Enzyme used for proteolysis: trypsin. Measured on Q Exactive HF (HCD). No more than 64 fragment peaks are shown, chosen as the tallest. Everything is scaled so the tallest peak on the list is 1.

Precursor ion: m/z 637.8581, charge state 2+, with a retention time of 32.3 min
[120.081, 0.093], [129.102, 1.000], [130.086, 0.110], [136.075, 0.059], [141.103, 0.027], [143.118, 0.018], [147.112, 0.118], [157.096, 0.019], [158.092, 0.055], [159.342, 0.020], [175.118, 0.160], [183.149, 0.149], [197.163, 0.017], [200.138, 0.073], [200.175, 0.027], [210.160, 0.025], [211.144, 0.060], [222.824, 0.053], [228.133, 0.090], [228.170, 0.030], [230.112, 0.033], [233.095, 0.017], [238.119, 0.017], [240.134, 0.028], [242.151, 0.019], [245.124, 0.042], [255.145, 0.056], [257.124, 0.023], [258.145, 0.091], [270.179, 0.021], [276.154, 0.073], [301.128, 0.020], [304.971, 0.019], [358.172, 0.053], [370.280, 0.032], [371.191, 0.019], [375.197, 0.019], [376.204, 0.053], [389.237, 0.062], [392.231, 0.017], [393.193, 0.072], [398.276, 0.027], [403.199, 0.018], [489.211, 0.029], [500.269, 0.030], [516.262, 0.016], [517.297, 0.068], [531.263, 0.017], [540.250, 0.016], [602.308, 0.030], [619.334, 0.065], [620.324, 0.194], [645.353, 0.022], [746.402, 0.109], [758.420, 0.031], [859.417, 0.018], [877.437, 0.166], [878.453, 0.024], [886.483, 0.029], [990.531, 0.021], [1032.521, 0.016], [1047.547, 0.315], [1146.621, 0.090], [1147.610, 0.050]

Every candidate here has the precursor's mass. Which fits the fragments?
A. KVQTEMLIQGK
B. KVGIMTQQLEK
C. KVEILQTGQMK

Best fit: B
Series b and y, matched ions: 4 for A, 14 for B and 4 for C.

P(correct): 99%
Peaks accounted for:
| m/z | ion |
|---|---|
| 129.10 | y1-H2O |
| 130.09 | y1-NH3 |
| 147.11 | y1 |
| 200.18 | a2 |
| 210.16 | b2-H2O |
| 211.14 | b2-NH3 |
| 228.17 | b2 |
| 258.15 | y2-H2O |
| 270.18 | internal VGI |
| 276.15 | y2 |
| 358.17 | internal TQQ |
| 370.28 | a4 |
| 371.19 | internal QLE |
| 389.24 | y3 |
| 398.28 | b4 |
| 403.20 | internal GIMT |
| 489.21 | internal MTQQ |
| 500.27 | y4-NH3 |
| 517.30 | y4 |
| 645.35 | y5 |
| 746.40 | y6 |
| 758.42 | b7 |
| 877.44 | y7 |
| 886.48 | b8 |
| 990.53 | y8 |
| 1047.55 | y9 |
| 1146.62 | y10 |